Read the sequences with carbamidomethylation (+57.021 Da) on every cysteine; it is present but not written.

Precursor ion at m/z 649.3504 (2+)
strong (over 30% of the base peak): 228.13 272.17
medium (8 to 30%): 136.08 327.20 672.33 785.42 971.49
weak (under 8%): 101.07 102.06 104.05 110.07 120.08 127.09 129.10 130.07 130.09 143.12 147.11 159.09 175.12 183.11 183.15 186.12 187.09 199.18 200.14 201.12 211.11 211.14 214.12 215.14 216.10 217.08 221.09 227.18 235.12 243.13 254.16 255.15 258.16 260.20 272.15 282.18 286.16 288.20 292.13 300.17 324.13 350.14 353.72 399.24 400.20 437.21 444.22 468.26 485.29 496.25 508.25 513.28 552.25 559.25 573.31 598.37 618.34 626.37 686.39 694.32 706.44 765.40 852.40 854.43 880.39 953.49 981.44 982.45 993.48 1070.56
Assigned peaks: 175.12 is y1 +R, 272.17 is y2 +P, 444.22 is y4 +GD, 559.25 is y5 +D, 672.33 is y6 +L, 785.42 is y7 +I, 971.49 is y8 +W, 1070.56 is y9 +V, 228.13 is b2 +LN, 327.20 is b3 +V, 513.28 is b4 +W, 626.37 is b5 +I, 254.16 is y2-H2O, 255.15 is y2-NH3, 953.49 is y8-H2O, 211.11 is b2-NH3, 496.25 is b4-NH3, 200.14 is a2, 485.29 is a4, 598.37 is a5, 186.12 is internal NV-CO, 199.18 is internal IL-CO, 214.12 is internal NV, 227.18 is internal IL, 258.16 is internal VW-CO, 286.16 is internal VW, 300.17 is internal WI, 399.24 is internal VWI, 400.20 is internal NVW, 159.09 is immonium W
First choice: LNVWILDGDPR
P(correct): 99%
Next best: none in contention
Modifications: none
Chemical formula: C59H92N16O17
Explained intensity: 73%
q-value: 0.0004
Source protein: Dynein light intermediate chain (LOC116299666, A0A6P8I6Q0)
Precursor neutral mass: 1296.686 Da
Stretches of unproven order: L1-N2, G8-D9

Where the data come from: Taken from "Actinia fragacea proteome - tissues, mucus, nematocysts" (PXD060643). The biological material was derived from Actinia fragacea. The sample: extract: SDT buffer protein extract, trypsin digest. Proteins were cut into peptides with trypsin. These are HCD spectra acquired on Q Exactive HF.